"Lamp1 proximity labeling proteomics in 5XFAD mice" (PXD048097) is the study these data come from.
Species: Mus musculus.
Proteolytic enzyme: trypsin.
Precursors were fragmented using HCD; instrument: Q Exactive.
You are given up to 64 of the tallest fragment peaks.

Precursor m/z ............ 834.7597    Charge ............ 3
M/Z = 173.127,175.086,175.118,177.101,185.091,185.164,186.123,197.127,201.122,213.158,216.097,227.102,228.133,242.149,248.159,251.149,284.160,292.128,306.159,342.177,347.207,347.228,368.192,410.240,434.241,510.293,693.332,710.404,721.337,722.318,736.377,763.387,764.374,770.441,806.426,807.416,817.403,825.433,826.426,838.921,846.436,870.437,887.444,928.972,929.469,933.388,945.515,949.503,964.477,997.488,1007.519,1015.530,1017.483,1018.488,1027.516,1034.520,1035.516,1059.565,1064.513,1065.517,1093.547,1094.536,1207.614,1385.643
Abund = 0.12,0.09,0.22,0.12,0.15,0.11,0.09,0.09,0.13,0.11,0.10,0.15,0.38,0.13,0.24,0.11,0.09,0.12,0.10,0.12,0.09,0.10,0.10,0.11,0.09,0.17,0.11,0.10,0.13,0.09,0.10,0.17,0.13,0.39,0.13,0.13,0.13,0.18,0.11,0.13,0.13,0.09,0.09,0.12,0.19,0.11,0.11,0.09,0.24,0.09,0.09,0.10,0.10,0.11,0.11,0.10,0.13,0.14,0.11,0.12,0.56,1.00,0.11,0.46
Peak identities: 228.13 (b3), 242.15 (int(IAG)), 248.16 (y2), 292.13 (int(GFS)), 347.23 (y3), 510.29 (y4), 710.40 (y6), 807.42 (y7-18), 825.43 (y7), 964.48 (y19^2), 997.49 (y9), 1094.54 (y10), 1207.61 (y11)
Peptide call: GLGFSIAGGVGNQHIPGDN[Deamidated]SIYVTK (90%)
Mods: deamidation on N19; Calculated monoisotopic mass: 2501.2551 Da; Precursor error: +0.9 ppm; Bonds covered: 10 of 24; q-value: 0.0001; Observed mass: 2501.257 Da; Order taken from the database: G1-G3, F4-I6, A7-H14, G17-D18, S20-I21, T24-K25